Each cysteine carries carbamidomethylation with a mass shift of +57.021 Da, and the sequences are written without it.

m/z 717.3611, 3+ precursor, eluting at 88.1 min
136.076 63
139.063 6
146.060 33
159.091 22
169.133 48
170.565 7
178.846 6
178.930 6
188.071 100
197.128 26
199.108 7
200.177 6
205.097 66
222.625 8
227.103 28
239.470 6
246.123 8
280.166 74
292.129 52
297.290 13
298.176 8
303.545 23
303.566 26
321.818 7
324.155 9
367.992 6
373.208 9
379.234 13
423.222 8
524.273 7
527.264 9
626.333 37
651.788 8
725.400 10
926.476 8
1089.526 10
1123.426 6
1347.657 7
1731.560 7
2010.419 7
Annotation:
ion	m/z
imm. Y	136.076
imm. W	159.091
a(2)	169.133
b(2)	197.128
internal PE-CO	199.108
y(1)	205.097
internal PE	227.103
internal PVT-H2O	280.166
y(2)	292.129
internal PVT	298.176
internal PEP	324.155
internal PEPV	423.222
internal PEPVT	524.273
internal PVGCL	527.264
b(6)	626.333
b(7)	725.400
b(9)	926.476
Putative peptide: VPVGCLVSNYFPEPVTVSW
Match probability: 0.90
Lower-ranked matches: none in contention
Calculated monoisotopic mass: 2149.0554 Da; Explained intensity: 60%; Cleavages seen: 6 of 18; Organism: Equus caballus; Measured neutral mass: 2149.061 Da; Order taken from the database: V1-P2, V3-L6, S8-N9, Y10-V17

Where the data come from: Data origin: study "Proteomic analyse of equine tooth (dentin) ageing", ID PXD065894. The specimen is from Equus caballus. Sample conditions: material: dentin. Protease for the digest: trypsin. Measurements were performed with Q Exactive HF as the instrument.